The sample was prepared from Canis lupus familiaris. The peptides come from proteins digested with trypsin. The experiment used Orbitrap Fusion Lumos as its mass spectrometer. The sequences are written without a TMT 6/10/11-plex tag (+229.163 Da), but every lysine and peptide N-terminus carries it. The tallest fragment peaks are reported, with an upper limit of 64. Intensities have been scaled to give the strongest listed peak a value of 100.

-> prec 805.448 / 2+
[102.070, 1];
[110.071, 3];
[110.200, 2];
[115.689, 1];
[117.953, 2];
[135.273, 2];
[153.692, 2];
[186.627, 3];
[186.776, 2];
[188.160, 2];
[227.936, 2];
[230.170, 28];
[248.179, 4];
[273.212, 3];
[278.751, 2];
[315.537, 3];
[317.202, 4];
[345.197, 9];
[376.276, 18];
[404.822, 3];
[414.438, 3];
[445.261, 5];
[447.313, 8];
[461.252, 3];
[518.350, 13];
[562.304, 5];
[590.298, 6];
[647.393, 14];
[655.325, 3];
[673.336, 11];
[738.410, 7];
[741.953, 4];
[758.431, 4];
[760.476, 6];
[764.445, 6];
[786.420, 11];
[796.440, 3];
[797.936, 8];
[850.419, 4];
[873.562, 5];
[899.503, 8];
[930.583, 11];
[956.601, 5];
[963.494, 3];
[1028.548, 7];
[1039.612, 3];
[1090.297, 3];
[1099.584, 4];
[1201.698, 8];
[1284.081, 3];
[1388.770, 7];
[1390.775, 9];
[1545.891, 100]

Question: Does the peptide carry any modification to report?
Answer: Yes: oxidation on M5.

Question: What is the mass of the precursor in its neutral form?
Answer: First m/z − 1.00728, then × 2: 1608.881 Da.

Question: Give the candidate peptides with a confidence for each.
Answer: DGSTM[Oxidation]LIEAAK - 0.99

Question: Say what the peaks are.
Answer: 230.170: cleaved tag; 317.202: a1+; 345.197: b1+; 376.276: y1+; 447.313: y2+; 461.252: a3+; 518.350: y3+; 562.304: a4+; 590.298: b4+; 647.393: y4+; 673.336: b5-CH4SO+; 760.476: y5+; 786.420: b6-CH4SO+; 796.440: precursor-H2O++; 850.419: b6+; 873.562: y6+; 899.503: b7-CH4SO+; 956.601: y7-CH4SO+; 963.494: b7+; 1028.548: b8-CH4SO+; 1099.584: b9-CH4SO+; 1201.698: y10-CH4SO+

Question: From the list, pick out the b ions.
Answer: b1, b4, b6 and b7.

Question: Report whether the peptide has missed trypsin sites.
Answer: Count: 0.

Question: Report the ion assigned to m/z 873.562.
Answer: What appears at m/z 873.562 is y6+, namely the last 6 residues (LIEAAK), charge 1+.